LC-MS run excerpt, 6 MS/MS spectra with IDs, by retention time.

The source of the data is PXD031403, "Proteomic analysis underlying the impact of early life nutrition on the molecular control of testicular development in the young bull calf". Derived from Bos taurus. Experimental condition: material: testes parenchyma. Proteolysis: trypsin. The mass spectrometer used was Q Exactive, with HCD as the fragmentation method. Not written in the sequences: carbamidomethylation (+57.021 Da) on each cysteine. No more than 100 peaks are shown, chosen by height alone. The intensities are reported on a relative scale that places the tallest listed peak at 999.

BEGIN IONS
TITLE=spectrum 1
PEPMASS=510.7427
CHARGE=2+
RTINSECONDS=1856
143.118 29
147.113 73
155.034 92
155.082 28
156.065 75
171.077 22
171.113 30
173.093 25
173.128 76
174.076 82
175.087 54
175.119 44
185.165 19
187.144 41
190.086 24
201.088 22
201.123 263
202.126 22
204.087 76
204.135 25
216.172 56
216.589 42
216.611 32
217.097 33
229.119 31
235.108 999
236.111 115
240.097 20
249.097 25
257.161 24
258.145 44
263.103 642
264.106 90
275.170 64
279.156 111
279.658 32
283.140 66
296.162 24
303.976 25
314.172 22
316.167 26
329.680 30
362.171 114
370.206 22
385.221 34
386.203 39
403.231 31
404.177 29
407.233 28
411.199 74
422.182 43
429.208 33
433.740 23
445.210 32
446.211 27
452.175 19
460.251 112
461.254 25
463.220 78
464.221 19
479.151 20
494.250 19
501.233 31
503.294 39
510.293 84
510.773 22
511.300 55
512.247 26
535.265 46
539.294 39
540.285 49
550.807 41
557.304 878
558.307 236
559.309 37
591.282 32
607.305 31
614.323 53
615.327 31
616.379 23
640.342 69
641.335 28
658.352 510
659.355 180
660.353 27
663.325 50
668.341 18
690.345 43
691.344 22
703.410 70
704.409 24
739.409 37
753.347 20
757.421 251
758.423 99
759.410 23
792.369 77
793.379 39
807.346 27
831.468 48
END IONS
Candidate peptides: {"DIEQICSR": "90%"}
Modifications: only the fixed ones
Bonds covered: 5 of 7
Order not fixed by the main ion series: D1-I2, C6-S7
Fragment assignments: 175.119 y(1), 201.123 a(2), 202.126 a(2) 13C, 229.119 b(2), 422.182 y(3), 535.265 y(4), 663.325 y(5), 792.369 y(6), 793.379 y(6) 13C
Looks chimeric with: DFVTPGQQK, 2+, precursor 510.26. Ions: 147.113 y(1), 263.103 b(2), 275.170 y(2), 362.171 b(3), 403.231 y(3), 460.251 y(4), 463.220 b(4), 557.304 y(5), 658.352 y(6), 757.421 y(7)

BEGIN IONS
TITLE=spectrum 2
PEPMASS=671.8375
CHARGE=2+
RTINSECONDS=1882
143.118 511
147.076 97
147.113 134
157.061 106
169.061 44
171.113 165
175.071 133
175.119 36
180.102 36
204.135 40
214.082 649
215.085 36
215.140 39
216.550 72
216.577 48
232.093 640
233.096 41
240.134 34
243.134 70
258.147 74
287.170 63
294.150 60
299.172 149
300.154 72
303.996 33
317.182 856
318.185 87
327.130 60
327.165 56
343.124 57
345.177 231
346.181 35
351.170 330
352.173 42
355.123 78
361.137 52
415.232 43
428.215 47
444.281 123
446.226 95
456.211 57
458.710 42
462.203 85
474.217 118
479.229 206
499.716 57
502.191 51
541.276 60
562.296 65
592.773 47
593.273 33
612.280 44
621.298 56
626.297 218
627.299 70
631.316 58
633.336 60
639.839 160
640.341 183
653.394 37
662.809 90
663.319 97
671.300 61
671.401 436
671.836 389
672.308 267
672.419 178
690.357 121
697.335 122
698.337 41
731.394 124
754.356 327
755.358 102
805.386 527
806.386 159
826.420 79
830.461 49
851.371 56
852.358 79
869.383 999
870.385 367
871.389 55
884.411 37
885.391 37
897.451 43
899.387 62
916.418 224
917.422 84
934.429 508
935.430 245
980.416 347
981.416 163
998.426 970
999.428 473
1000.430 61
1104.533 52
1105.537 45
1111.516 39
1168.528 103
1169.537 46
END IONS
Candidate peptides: {"LM[Oxidation]DHVGTEPSIK": "90%"}
Modifications: oxidation on M2
Bonds covered: 4 of 11
Order not fixed by the main ion series: L1-H4, G6-E8, P9-I11
Fragment assignments: 147.113 y(1), 444.281 y(4), 612.280 b(5), 639.839 precursor-CH4SO++, 640.341 precursor-CH4SO++ 13C, 663.319 precursor-NH3++, 671.836 precursor++, 731.394 y(7), 830.461 y(8), 899.387 b(8)
Looks chimeric with: SSGIENGAFQGM[Oxidation]K, 2+, precursor 671.31. Ions: 175.071 b(2), 232.093 b(3), 294.150 y(2), 345.177 b(4), 351.170 y(3), 474.217 b(5), 479.229 y(4), 626.297 y(5), 697.335 y(6), 754.356 y(7)

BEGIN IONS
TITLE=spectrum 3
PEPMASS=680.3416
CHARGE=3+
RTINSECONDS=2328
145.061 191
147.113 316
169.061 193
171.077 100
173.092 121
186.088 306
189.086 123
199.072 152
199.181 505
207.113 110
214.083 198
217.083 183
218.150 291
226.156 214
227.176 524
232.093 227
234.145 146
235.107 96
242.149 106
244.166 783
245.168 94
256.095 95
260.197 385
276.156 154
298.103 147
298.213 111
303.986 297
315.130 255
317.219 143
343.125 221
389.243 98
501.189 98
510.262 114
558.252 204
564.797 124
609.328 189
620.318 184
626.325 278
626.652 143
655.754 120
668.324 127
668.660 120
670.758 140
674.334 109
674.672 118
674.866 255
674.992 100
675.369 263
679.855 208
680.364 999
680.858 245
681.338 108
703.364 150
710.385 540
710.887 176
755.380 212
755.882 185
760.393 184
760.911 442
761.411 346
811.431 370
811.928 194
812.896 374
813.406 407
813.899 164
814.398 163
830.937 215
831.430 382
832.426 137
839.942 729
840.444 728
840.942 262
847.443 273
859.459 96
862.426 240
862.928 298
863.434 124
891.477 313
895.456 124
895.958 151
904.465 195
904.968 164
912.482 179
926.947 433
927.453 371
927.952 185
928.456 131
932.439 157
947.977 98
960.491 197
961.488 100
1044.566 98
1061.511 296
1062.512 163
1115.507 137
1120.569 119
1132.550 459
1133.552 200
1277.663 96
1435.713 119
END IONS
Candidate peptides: {"SGSEGTTASTSLIHHSEIPK": "99%"}
Modifications: none
Bonds covered: 10 of 19
Order not fixed by the main ion series: S1-G2, T7-A8, S9-I13, H15-I18
Fragment assignments: 145.061 b(2), 147.113 y(1), 214.083 b(3)-H2O, 226.156 y(2)-H2O, 232.093 b(3), 244.166 y(2), 245.168 y(2) 13C, 343.125 b(4)-H2O, 674.334 precursor-H2O+++, 674.672 precursor-H2O+++ 13C, 674.866 y(12)++, 675.369 y(12)++ 13C, 710.385 y(6), 760.911 y(14)++, 761.411 y(14)++ 13C, 811.431 y(15)++, 811.928 y(15)++ 13C, 830.937 y(16)-H2O++, 831.430 y(16)-NH3++, 839.942 y(16)++, 840.444 y(16)++ 13C, 840.942 y(16)++ 13C2, 847.443 y(7), 895.456 y(17)-H2O++, 895.958 y(17)-NH3++, 904.465 y(17)++, 904.968 y(17)++ 13C, 947.977 y(18)++
Looks chimeric with: LLATEQEDAAVAK, 2+, precursor 679.86. Ions: 218.150 y(2), 227.176 b(2), 298.213 b(3), 317.219 y(3), 703.364 y(7), 1061.511 y(10), 1132.550 y(11)

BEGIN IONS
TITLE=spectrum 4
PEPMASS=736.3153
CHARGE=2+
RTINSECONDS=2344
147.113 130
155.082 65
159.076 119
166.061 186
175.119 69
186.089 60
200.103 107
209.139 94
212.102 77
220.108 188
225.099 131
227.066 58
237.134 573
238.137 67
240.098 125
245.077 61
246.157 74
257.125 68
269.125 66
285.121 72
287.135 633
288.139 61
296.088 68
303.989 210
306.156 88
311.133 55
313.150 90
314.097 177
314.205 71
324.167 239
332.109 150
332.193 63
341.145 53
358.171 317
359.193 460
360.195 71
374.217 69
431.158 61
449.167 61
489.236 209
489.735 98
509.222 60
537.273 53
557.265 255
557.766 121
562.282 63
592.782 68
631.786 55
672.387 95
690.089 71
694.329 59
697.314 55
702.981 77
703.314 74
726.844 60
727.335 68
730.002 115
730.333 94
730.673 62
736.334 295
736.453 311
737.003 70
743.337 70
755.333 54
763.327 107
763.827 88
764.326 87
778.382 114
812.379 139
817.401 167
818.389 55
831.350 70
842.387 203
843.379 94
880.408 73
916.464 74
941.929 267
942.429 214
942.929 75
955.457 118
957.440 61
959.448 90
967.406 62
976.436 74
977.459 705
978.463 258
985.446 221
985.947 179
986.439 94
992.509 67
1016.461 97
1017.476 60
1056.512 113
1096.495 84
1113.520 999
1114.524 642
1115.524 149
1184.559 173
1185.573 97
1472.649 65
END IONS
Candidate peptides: {"EDSYPGETDTMVK": "90%"}
Modifications: none
Bonds covered: 5 of 12
Order not fixed by the main ion series: E1-D2, G6-V12
Fragment assignments: 147.113 y(1), 227.066 b(2)-H2O, 245.077 b(2), 314.097 b(3)-H2O, 332.109 b(3), 489.236 y(9)++, 489.735 y(9)++ 13C, 880.408 y(8), 959.448 y(9)-H2O, 977.459 y(9), 978.463 y(9) 13C
Looks chimeric with: AGAGSATLSM[Oxidation]AYAGAR, 2+, precursor 735.85. Ions: 175.119 y(1), 200.103 b(3), 246.157 y(2), 257.125 b(4), 374.217 y(4), 842.387 y(8), 1056.512 y(10)

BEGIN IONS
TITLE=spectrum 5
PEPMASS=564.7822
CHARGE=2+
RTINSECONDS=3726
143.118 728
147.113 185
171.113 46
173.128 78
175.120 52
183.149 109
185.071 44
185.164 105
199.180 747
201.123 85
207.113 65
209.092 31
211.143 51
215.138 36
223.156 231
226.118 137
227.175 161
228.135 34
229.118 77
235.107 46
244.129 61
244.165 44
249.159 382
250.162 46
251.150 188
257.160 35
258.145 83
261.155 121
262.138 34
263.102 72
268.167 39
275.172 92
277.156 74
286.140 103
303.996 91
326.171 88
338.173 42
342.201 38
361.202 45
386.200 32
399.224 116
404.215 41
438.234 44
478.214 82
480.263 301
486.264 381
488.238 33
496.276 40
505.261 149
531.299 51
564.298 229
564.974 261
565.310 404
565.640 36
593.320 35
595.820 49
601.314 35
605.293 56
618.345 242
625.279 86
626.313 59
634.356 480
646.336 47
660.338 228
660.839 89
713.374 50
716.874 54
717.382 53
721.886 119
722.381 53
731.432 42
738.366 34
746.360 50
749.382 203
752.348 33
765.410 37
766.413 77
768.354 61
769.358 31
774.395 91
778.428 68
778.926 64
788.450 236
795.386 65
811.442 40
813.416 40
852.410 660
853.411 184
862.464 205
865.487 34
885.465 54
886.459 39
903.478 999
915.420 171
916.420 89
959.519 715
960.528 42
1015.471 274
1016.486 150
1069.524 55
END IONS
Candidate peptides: {"IYGGLFSEDK": "99%"}
Modifications: none
Bonds covered: 8 of 9
Order not fixed by the main ion series: S7-E8
Fragment assignments: 147.113 y(1), 244.129 y(2)-H2O, 249.159 a(2), 250.162 a(2) 13C, 262.138 y(2), 277.156 b(2), 478.214 y(4), 625.279 y(5), 738.366 y(6), 795.386 y(7), 852.410 y(8), 853.411 y(8) 13C, 1015.471 y(9)

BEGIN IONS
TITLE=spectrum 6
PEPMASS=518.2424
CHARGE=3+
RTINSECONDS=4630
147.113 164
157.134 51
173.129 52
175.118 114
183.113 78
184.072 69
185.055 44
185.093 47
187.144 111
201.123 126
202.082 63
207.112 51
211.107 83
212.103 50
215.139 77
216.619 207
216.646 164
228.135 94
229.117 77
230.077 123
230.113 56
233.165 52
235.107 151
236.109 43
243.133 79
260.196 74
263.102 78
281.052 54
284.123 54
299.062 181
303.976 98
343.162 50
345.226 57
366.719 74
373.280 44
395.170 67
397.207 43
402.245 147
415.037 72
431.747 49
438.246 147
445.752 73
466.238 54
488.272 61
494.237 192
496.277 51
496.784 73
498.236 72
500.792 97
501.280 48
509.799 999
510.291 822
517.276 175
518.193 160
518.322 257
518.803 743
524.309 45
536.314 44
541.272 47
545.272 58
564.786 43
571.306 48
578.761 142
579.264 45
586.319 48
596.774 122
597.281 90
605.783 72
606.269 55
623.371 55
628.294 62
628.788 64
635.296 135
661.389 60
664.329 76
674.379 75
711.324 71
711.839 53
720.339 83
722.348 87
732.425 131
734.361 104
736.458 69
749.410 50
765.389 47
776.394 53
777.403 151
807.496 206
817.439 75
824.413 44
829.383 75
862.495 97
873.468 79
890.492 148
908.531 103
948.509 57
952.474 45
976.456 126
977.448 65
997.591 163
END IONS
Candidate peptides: {"NDLEEAFVHFM[Oxidation]GK": "90%"}
Modifications: oxidation on M11
Bonds covered: 7 of 12
Order not fixed by the main ion series: N1-D2, A6-F7, F10-G12
Fragment assignments: 147.113 y(1), 202.082 a(2), 230.077 b(2), 343.162 b(3), 498.236 y(4), 596.774 y(10)-H2O++, 597.281 y(10)-H2O++ 13C, 605.783 y(10)++, 635.296 y(5), 711.324 y(12)-NH3++, 734.361 y(6), 817.439 y(7)-CH4SO, 952.474 y(8)